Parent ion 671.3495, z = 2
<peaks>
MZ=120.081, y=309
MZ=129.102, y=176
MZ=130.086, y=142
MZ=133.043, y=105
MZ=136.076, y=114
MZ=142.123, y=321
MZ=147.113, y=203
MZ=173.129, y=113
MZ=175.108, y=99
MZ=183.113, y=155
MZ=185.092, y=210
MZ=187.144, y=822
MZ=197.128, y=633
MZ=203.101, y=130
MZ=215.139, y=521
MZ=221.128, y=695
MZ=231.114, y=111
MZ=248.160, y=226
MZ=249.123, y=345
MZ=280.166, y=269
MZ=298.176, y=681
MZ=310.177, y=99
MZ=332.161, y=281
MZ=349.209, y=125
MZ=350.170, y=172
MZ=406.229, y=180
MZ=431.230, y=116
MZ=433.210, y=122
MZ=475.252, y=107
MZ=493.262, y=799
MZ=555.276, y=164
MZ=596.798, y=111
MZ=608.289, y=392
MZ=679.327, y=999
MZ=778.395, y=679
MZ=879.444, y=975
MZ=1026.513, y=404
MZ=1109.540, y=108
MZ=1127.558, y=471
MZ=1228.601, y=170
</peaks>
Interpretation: ITTFTVADSGTTK (99%)
PTMs: none
Monoisotopic mass: 1340.6824 Da
Share of listed intensity explained: 88%
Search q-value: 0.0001
Taxon: Caenorhabditis elegans
Observed mass: 1340.684 Da
Stretches of unproven order: none
Identified fragments: 120.08 -> Imm-F, 129.10 -> y1-18, 130.09 -> y1-17, 147.11 -> y1, 175.11 -> int TT-28, 185.09 -> int TT-18, 187.14 -> a2, 197.13 -> b2-18, 203.10 -> int TT, 215.14 -> b2, 221.13 -> int TF-28, 231.11 -> int TF-18, 248.16 -> y2, 249.12 -> int TF, 298.18 -> b3-18, 332.16 -> int TTF-18, 349.21 -> y3, 350.17 -> int TTF, 406.23 -> y4, 475.25 -> y5-18, 493.26 -> y5, 555.28 -> y11-18^2+, 608.29 -> y6, 679.33 -> y7, 778.40 -> y8, 879.44 -> y9, 1026.51 -> y10, 1109.54 -> y11-18, 1127.56 -> y11, 1228.60 -> y12

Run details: Species listed for the study: Caenorhabditis elegans and Homo sapiens. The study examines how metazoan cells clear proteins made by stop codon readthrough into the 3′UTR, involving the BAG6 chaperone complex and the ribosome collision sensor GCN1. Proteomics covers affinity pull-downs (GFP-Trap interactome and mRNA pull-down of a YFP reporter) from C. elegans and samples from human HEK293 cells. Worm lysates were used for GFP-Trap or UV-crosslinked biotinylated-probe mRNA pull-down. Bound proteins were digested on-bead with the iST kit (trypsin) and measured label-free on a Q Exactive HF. Proteins were cut into peptides with trypsin. Instrument: Q Exactive HF (fragmentation by HCD).